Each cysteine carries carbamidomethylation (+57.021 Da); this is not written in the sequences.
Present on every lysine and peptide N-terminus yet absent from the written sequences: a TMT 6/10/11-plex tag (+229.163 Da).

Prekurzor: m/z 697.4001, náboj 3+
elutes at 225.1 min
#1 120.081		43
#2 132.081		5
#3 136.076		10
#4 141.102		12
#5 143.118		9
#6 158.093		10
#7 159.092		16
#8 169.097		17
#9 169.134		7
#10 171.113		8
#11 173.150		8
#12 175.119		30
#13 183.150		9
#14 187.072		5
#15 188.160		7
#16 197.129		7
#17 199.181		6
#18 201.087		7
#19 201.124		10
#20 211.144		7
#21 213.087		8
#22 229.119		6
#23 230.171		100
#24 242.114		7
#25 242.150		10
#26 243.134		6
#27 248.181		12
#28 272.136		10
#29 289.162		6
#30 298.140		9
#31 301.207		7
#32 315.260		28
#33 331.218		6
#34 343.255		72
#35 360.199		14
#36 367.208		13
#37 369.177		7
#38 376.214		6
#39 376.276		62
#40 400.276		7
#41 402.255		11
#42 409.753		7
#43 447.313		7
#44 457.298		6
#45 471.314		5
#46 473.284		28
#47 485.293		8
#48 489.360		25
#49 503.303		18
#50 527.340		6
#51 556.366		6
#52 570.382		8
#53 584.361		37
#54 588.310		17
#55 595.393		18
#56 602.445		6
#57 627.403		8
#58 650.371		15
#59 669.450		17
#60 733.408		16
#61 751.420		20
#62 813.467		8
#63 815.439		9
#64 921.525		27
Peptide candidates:
- TATFTIGLLQNIDIANR: 99%
PTMs: only the fixed ones | Formula: C90[13C]4H157N24[15N]O28 | Calculated monoisotopic mass: 2089.1734 Da | Precursor error: +2.4 ppm | Share of listed intensity explained: 40% | Bonds covered: 12 of 16 | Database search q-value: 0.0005 | From protein: RNA helicase (EMIHUDRAFT_413872, R1C896) | Residues: 75-91 | Organism: Emiliania huxleyi | Precursor neutral mass: 2089.178 Da
Labelled peaks: 230.171 is intact tag; 120.081 is imm(F); 175.119 is y1; 473.284 is y4; 921.525 is b7; 751.420 is b5; 503.303 is b3; 588.310 is y5; 733.408 is b5-H2O; 650.371 is b4; 360.199 is y3; 402.255 is b2; 158.093 is y1-NH3; 272.136 is y2-NH3; 815.439 is y7; 485.293 is b3-H2O; 289.162 is y2; 331.218 is b1

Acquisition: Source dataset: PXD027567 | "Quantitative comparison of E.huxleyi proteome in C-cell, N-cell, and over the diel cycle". Sample species: Emiliania huxleyi. Protease: trypsin. How were the spectra acquired? On Q Exactive HF, using HCD.